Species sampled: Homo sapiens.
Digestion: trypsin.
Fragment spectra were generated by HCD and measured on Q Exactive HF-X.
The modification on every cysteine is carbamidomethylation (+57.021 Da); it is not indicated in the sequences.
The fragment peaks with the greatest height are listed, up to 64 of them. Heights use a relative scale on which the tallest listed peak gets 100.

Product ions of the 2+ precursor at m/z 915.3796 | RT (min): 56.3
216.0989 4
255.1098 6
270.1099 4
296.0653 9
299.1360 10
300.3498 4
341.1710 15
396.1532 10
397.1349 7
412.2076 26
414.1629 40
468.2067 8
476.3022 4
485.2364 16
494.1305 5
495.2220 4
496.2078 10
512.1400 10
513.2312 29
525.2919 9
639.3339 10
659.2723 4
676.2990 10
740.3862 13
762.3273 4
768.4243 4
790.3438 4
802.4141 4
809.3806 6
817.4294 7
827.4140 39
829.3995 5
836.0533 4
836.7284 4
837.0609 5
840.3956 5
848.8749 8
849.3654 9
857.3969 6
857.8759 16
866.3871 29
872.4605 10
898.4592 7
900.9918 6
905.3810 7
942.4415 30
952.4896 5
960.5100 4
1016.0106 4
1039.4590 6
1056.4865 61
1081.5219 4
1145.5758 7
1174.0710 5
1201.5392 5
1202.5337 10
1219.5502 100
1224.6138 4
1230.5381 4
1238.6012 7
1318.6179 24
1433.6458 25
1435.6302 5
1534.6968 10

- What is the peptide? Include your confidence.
  S[Phospho]QTDVYNDSTNLACR[Label:13C(6)] (near certain, 98%)

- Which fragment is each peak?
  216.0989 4 internal-TN
255.1098 6 unknown
270.1099 4 unknown
296.0653 9 b2
299.1360 10 b3-H3PO4
300.3498 4 unknown
341.1710 15 y2
396.1532 10 unknown
397.1349 7 unknown
412.2076 26 y3
414.1629 40 b4-H3PO4
468.2067 8 unknown
476.3022 4 unknown
485.2364 16 unknown
494.1305 5 b4-H2O
495.2220 4 unknown
496.2078 10 unknown
512.1400 10 b4
513.2312 29 b5-H3PO4
525.2919 9 y4
639.3339 10 y5
659.2723 4 unknown
676.2990 10 b6-H3PO4
740.3862 13 y6
762.3273 4 unknown
768.4243 4 unknown
790.3438 4 b7-H3PO4
802.4141 4 unknown
809.3806 6 unknown
817.4294 7 unknown
827.4140 39 y7
829.3995 5 unknown
836.0533 4 unknown
836.7284 4 unknown
837.0609 5 unknown
840.3956 5 unknown
848.8749 8 unknown
849.3654 9 unknown
857.3969 6 unknown
857.8759 16 unknown
866.3871 29 precursor-H3PO4++
872.4605 10 unknown
898.4592 7 unknown
900.9918 6 unknown
905.3810 7 unknown
942.4415 30 y8
952.4896 5 unknown
960.5100 4 unknown
1016.0106 4 unknown
1039.4590 6 y9-NH3
1056.4865 61 y9
1081.5219 4 unknown
1145.5758 7 unknown
1174.0710 5 unknown
1201.5392 5 y10-H2O
1202.5337 10 y10-NH3
1219.5502 100 y10
1224.6138 4 unknown
1230.5381 4 unknown
1238.6012 7 unknown
1318.6179 24 y11
1433.6458 25 y12
1435.6302 5 unknown
1534.6968 10 y13

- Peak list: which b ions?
  b2 and b4.

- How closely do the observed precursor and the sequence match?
  +2.8 ppm, based on a calculated m/z of 915.3770.

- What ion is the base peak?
  The peak at m/z 1219.5502 comes from y10, that is, the last 10 residues (YNDSTNLACR), charge 1+.

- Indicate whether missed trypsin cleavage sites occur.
  The peptide contains none.